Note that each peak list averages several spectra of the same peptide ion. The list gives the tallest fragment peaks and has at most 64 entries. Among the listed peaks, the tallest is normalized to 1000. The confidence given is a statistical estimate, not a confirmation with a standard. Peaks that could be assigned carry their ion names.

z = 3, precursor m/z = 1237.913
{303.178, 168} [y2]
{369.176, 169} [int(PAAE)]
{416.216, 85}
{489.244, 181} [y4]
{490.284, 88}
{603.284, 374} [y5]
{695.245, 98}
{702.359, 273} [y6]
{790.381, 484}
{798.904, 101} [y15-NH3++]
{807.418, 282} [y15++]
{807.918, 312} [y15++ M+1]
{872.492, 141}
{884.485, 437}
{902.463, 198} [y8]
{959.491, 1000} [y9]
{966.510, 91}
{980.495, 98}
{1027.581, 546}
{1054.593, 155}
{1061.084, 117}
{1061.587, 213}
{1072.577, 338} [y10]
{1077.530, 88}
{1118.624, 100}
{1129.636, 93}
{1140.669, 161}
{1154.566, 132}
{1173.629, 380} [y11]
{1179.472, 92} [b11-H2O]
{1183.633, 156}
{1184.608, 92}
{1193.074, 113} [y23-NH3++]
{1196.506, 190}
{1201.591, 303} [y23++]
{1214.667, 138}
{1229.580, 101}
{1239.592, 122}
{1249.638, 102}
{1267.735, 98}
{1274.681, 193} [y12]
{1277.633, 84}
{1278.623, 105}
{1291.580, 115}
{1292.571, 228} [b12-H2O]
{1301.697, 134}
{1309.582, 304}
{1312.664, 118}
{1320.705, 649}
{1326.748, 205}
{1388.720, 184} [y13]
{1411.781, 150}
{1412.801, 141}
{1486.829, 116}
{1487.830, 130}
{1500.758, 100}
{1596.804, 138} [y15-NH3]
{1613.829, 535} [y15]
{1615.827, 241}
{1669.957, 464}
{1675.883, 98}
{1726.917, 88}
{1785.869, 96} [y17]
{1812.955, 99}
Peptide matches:
#1 AFDN(+0.98)SC(+57.02)PLSGFIPAAEFTGDPQNTTLGLSVNGEQR | 80%
#2 AFDNSC(+57.02)PLSGFIPAAEFTGDPQN(+0.98)TTLGLSVNGEQR | 10%

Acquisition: Derived from Escherichia coli. Dissociation method: HCD.